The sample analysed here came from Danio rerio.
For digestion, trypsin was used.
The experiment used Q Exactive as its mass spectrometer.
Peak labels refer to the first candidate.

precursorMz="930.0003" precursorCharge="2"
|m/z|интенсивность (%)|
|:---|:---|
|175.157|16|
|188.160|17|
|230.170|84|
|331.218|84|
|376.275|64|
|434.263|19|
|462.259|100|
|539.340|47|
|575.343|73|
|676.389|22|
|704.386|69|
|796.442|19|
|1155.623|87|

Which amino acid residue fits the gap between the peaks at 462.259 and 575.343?
The interval measures 113.084 and matches leucine or isoleucine (L/I), residue mass 113.084.

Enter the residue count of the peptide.
Number of residues: 11.

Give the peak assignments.
y1 +K(tmt) (376.275), y2 +Y (539.340), y4 +QE (796.442), y7 +PYV (1155.623), b1 +(tmt)-T (331.218), b2 +M (462.259), b3 +L (575.343), b4 +E (704.386), a2 (434.263), a4 (676.389), cleaved tag (230.170)

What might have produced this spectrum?
(tmt)-TMLEPYVQEYK(tmt), 99%

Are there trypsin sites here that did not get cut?
Missed sites: 0.